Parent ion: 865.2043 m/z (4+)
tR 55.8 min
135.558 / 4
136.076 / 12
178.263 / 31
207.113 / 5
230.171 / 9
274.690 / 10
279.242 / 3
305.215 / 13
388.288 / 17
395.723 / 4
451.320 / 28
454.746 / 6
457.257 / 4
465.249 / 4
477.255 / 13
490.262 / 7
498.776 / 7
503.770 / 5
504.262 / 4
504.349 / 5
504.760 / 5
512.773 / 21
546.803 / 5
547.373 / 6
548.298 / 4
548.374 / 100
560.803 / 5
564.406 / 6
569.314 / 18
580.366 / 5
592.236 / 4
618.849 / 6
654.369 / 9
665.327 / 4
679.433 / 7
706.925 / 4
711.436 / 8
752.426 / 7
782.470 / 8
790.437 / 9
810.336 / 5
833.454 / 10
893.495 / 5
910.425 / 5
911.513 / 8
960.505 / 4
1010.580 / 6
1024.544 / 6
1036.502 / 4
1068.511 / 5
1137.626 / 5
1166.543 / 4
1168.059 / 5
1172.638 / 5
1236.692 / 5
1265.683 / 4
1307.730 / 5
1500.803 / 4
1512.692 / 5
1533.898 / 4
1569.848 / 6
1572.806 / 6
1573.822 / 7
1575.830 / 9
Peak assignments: y1 451.320, y2 548.374, y2²⁺ 274.690, y3 711.436, y4 782.470, y5 911.513, y6 1010.580, y16²⁺ 960.505, b5 790.437, b5²⁺ 395.723, b6²⁺ 477.255, b7 1024.544, b7²⁺ 512.773, b8 1137.626, b8²⁺ 569.314, b9 1236.692, b9²⁺ 618.849, b10 1307.730, b10²⁺ 654.369, b21²⁺ 1168.059, b7-H2O²⁺ 503.770, b7-NH3²⁺ 504.262, b8-NH3²⁺ 560.803, immonium Y 136.076, cleaved tag 305.215, b7-NH3²⁺+i 504.760
Candidate peptides: {"[TMTpro]-KDGGQYALVAAC[Carbamidomethyl]AAGGQGHAM[Oxidation]IVEAYPK[TMTpro]": "60%", "K[TMTpro]DGGQYALVAAC[Carbamidomethyl]AAGGQGHAM[Oxidation]IVEAYPK[TMTpro]": "35%"}

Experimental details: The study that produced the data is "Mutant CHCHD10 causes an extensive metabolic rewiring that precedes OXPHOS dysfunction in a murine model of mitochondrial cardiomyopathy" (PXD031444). Sample organism: Mus musculus. Sample details: material: heart. The enzyme used for digestion was trypsin. Recorded with HCD fragmentation (instrument: Orbitrap Fusion Lumos).